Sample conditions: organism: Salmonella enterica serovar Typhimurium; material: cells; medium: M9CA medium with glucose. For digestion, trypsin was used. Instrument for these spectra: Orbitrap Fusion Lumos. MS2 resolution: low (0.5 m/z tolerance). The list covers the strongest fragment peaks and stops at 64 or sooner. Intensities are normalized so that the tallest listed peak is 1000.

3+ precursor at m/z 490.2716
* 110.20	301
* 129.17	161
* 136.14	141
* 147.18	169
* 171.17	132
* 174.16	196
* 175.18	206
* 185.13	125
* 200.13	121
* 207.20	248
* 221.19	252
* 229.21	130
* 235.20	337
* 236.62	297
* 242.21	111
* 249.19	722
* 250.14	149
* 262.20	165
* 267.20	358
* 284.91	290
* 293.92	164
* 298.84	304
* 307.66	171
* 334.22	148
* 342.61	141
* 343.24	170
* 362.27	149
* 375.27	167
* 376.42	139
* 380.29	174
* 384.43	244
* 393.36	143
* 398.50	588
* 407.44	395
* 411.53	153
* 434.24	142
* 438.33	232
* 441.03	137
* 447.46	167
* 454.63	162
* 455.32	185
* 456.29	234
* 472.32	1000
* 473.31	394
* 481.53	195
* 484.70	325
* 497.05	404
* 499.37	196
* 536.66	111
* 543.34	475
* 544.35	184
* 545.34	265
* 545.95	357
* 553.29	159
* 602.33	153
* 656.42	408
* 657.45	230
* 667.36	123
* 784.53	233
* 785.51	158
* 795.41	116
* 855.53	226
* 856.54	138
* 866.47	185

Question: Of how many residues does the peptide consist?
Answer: The peptide is 13 residues long.

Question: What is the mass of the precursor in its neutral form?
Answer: 1467.793 Da, from (m/z − 1.00728) × 3.

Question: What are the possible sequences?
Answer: EHIPHAQLAPLSR [99%]

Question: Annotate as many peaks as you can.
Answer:
imm H	110.20
y1	175.18
y2	262.20
b2	267.20
b5(2+)	307.66
b6-18(2+)	334.22
b6(2+)	343.24
y3	375.27
b3	380.29
b7(2+)	407.44
y4	472.32
y4 13C	473.31
y9(2+)	497.05
b9(2+)	499.37
y5	543.34
y5 13C	544.35
y10(2+)	545.34
y11(2+)	602.33
y6	656.42
y6 13C	657.45
b6-18	667.36
y7	784.53
b7-18	795.41
y8	855.53
y8 13C	856.54